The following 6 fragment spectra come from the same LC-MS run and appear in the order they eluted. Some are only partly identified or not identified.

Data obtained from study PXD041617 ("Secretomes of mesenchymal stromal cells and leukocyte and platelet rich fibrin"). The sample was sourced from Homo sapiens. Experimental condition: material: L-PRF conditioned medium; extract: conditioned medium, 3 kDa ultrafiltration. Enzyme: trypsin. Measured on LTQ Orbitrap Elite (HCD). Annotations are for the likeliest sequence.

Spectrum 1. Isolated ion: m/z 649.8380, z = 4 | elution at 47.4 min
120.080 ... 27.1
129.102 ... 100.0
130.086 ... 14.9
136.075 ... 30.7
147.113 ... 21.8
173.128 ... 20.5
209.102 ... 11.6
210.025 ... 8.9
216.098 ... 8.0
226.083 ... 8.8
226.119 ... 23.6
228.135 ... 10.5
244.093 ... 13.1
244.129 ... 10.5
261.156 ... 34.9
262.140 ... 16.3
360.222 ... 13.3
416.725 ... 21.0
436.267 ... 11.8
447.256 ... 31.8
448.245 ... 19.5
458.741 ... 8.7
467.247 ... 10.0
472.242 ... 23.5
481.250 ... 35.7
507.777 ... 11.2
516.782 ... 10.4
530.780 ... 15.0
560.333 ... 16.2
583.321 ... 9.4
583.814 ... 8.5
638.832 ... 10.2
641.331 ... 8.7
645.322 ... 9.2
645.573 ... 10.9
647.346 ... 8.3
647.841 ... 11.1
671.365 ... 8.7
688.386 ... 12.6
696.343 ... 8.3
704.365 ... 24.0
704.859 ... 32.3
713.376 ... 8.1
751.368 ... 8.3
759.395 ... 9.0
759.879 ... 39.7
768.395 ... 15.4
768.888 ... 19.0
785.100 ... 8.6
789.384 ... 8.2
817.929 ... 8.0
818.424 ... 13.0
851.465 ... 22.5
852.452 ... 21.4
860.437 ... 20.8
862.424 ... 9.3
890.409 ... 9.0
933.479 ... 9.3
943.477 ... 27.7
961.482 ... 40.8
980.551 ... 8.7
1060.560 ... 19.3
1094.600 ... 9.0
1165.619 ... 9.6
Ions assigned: 147.113: y1, 261.156: y2, 360.222: y3, 447.256: y4, 560.333: y5, 688.386: y6, 851.465: y7, 1094.600: y9, 1165.619: y10, 583.321: y10 2+, 647.841: y11 2+, 704.859: y12 2+, 768.888: y13 2+, 818.424: y14 2+, 436.267: b4, 713.376: b7, 860.437: b8, 961.482: b9, 481.250: b9 2+, 1060.560: b10, 530.780: b10 2+, 129.102: y1-H2O, 130.086: y1-NH3, 244.129: y2-NH3, 671.365: y6-NH3, 638.832: y11-H2O 2+, 759.879: y13-H2O 2+, 933.479: y16-H2O 2+, 696.343: b7-NH3, 943.477: b9-H2O, 472.242: b9-H2O 2+, 645.322: p-H2O 4+, 645.573: p-NH3 4+, 209.102: internal AH, 216.098: internal NE-CO, 226.083: internal NE-H2O, 228.135: internal VQ, 244.093: internal NE, 120.080: F immonium, 136.075: Y immonium
Candidates, best first:
1) VKAHYGGFTVQNEAN(deam)KYQISVNK, weak
2) VKAHYGGFTVQNEANKYQ(deam)ISVNK, weak
3) VKAHYGGFTVQNEANKYQISVNK at M+1, very weak
Observed mass: 2595.323 Da

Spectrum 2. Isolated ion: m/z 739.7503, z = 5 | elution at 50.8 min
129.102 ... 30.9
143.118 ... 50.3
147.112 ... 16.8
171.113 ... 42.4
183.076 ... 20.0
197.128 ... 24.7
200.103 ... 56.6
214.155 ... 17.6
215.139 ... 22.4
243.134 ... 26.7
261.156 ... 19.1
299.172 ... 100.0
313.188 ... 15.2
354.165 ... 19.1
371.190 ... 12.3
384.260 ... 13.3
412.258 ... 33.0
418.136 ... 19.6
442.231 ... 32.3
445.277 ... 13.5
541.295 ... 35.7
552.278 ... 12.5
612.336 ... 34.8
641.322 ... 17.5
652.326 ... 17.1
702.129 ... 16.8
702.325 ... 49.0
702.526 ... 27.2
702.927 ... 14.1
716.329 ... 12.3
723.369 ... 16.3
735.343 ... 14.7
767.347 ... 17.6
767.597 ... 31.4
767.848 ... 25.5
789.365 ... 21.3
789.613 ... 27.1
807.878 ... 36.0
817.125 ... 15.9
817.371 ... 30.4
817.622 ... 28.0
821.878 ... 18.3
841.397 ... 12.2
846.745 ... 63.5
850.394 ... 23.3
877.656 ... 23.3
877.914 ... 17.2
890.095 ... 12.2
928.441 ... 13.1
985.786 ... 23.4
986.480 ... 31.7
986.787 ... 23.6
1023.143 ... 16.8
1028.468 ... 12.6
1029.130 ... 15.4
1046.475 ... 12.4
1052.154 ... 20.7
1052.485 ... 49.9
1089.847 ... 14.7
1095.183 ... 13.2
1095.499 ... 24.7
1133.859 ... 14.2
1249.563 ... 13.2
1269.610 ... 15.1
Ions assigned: 147.112: y1, 261.156: y2, 445.277: y4, 1249.563: y11, 807.878: y14 2+, 928.441: y16 2+, 652.326: y17 3+, 1269.610: y22 2+, 846.745: y22 3+, 985.786: y25 3+, 1052.154: y27 3+, 1095.183: y28 3+, 171.113: b2, 299.172: b3, 412.258: b4, 541.295: b5, 612.336: b6, 1028.468: b9, 129.102: y1-H2O, 723.369: b7-NH3, 143.118: a2, 384.260: a4, 313.188: internal AQL, 371.190: internal QLE, 418.136: internal C(cam)QE, 442.231: internal AQLE, 1052.485: y27 3+ 13C
Candidates, best first:
1) VAQLEAQC(cam)QEPC(cam)KDT(-h2o)VQIHDITGKDC(cam)QDIANK, very weak
2) VAQLEAQC(cam)QEPC(cam)KD(-h2o)TVQIHDITGKDC(cam)QDIANK, very weak
Observed mass: 3693.715 Da

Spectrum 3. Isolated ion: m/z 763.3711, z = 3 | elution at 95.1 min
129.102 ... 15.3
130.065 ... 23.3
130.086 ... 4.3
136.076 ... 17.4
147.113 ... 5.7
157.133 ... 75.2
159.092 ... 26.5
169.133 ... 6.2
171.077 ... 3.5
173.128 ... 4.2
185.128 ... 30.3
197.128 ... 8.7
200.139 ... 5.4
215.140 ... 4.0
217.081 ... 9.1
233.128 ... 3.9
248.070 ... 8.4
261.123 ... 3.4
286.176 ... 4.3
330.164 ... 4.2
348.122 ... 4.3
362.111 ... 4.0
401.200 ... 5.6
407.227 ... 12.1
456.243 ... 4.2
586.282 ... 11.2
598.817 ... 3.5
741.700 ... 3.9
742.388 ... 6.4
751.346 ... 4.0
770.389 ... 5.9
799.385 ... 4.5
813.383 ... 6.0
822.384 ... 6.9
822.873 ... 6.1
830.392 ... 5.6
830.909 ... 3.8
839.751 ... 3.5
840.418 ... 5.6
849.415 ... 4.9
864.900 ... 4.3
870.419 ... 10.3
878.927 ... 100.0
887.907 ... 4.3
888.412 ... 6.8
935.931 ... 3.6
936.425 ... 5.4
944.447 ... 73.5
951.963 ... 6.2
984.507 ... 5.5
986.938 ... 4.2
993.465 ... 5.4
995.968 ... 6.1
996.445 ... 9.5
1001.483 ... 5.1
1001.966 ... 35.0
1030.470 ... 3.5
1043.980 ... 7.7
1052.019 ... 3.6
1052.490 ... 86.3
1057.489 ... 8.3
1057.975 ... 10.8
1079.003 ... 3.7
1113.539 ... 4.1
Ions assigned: 586.282: y6, 742.388: y7, 984.507: y9, 1113.539: y10, 830.392: y14 2+, 878.927: y15 2+, 944.447: y16 2+, 1001.966: y17 2+, 1052.490: y18 2+, 185.128: b2, 286.176: b3, 401.200: b4, 888.412: b8, 1079.003: b19 2+, 870.419: y15-NH3 2+, 935.931: y16-NH3 2+, 993.465: y17-NH3 2+, 1043.980: y18-NH3 2+, 157.133: a2, 197.128: internal LT-H2O, 215.140: internal LT, 217.081: internal TD, 330.164: internal LTD, 348.122: internal TDM, 936.425: y16-NH3 2+ 13C
Candidates, best first:
1) ALTDMPQMRMELERPGGNEI, strong
Mods: none
Bonds covered: 11 of 19
Observed mass: 2287.091 Da

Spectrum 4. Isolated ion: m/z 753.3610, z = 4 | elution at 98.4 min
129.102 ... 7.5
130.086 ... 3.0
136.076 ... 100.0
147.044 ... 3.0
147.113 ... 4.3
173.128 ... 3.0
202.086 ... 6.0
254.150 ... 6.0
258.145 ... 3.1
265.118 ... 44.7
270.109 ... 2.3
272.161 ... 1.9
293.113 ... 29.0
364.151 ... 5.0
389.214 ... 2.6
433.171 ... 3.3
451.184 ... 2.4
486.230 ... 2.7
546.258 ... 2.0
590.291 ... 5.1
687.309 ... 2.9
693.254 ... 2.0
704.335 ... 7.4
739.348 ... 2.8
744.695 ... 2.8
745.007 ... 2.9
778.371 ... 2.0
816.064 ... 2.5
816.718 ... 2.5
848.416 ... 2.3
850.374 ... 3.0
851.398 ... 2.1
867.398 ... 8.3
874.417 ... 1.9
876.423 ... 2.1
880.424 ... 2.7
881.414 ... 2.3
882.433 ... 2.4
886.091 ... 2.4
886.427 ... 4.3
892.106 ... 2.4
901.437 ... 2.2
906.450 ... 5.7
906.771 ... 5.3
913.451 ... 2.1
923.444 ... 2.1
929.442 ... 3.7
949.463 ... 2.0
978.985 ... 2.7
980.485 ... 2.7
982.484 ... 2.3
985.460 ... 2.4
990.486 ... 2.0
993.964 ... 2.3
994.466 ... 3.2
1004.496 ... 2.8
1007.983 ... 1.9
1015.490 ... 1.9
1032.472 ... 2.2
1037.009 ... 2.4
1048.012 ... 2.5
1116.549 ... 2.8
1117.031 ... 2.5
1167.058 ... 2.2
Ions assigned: 147.113: y1, 389.214: y3, 590.291: y5, 704.335: y6, 867.398: y7, 980.485: y8, 1117.031: y18 2+, 745.007: y18 3+, 906.771: y23 3+, 293.113: b2, 364.151: b3, 451.184: b4, 129.102: y1-H2O, 130.086: y1-NH3, 258.145: y2-NH3, 486.230: y4-NH3, 687.309: y6-NH3, 850.374: y7-NH3, 433.171: b4-H2O, 546.258: b5-H2O, 265.118: a2, 254.150: internal ASI-H2O, 272.161: internal ASI, 136.076: Y immonium
Candidates, best first:
1) YEASILTHDSSIRYLQEIYNSNNQK and an aluminium ion in place of three protons (+23.958 Da), position not fixed by the fragments, weak
Observed mass: 3009.415 Da

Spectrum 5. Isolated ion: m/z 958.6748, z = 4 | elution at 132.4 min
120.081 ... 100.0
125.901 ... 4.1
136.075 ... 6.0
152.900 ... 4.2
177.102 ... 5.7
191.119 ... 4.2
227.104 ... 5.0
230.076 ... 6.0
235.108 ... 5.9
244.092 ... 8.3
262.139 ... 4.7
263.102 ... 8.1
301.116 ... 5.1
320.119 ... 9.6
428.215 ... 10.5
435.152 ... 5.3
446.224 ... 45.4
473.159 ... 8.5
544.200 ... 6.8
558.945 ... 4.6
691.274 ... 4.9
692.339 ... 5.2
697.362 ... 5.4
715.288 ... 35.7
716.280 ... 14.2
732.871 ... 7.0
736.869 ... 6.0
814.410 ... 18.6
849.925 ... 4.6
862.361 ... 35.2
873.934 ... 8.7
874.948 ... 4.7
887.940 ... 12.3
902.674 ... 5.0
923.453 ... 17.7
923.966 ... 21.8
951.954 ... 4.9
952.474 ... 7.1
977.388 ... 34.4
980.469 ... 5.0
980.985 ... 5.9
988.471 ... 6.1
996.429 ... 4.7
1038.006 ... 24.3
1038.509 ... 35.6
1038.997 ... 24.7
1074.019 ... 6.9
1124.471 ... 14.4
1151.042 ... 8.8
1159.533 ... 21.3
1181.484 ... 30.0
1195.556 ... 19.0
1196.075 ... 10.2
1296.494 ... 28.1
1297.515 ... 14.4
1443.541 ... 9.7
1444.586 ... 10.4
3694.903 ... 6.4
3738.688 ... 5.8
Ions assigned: 262.139: y2, 446.224: y4, 715.288: y7, 862.361: y8, 977.388: y9, 1124.471: y10, 1181.484: y11, 1296.494: y12, 697.362: b7, 732.871: b13 2+, 814.410: b14 2+, 887.940: b15 2+, 923.453: b16 2+, 951.954: b17 2+, 980.469: b18 2+, 1038.006: b19 2+, 692.339: b19 3+, 1159.533: b22 2+, 428.215: y4-H2O, 1151.042: b22-NH3 2+, 227.104: internal PE, 230.076: internal GGD, 235.108: internal YA, 244.092: internal GDA, 263.102: internal FD, 301.116: internal AGGD, 435.152: internal DGFD, 120.081: F immonium, 136.075: Y immonium, 1038.509: b19 2+ 13C
Candidates, best first:
1) VGPEADKYRLTYAYFAGGDAGDAFDGFDFGD(-h2o)DPSDK, very weak
2) VGPEADKYRLTYAYFAGGDAGDAFDGFDFGDD(-h2o)PSDK, very weak
Observed mass: 3830.670 Da

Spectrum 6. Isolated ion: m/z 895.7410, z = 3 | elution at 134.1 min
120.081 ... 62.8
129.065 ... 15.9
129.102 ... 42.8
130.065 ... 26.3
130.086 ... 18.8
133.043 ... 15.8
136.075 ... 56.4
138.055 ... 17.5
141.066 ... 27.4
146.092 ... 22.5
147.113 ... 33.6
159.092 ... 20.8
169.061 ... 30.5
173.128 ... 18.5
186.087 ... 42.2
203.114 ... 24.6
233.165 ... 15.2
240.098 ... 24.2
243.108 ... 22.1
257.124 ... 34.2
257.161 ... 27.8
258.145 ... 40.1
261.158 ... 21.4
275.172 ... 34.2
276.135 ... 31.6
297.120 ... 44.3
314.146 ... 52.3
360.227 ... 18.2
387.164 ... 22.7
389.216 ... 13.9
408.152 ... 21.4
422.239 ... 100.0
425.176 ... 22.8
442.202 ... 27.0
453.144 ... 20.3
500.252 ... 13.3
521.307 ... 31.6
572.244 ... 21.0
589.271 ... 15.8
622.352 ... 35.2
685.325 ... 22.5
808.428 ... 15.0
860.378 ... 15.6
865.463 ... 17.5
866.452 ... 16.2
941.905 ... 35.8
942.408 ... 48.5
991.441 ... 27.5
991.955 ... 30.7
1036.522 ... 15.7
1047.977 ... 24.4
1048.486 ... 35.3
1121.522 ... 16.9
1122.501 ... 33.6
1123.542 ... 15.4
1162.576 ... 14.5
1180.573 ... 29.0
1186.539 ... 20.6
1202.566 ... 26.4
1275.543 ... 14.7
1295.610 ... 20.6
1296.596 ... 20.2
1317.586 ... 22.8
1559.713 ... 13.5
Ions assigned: 147.113: y1, 275.172: y2, 422.239: y3, 521.307: y4, 261.158: y4 2+, 622.352: y5, 808.428: y6, 865.463: y7, 1036.522: y9, 1123.542: y10, 1180.573: y11, 1295.610: y12, 1122.501: y19 2+, 1186.539: y20 2+, 186.087: b2, 314.146: b3, 442.202: b4, 589.271: b5, 129.102: y1-H2O, 130.086: y1-NH3, 257.161: y2-H2O, 258.145: y2-NH3, 203.114: y3-NH3 2+, 1162.576: y11-H2O, 169.061: b2-NH3, 297.120: b3-NH3, 425.176: b4-NH3, 572.244: b5-NH3, 685.325: b6-NH3, 243.108: internal NQ, 257.124: internal QQ, 276.135: internal QF, 360.227: internal FLV, 389.216: internal QFL, 120.081: F immonium, 133.043: C(cam) immonium, 136.075: Y immonium, 159.092: W immonium
Candidates, best first:
1) ANQQFLVYC(cam)EIDGSGNGWTVFQK, carrying an aluminium ion in place of three protons (+23.958 Da) at an undetermined site, strong
Observed mass: 2684.201 Da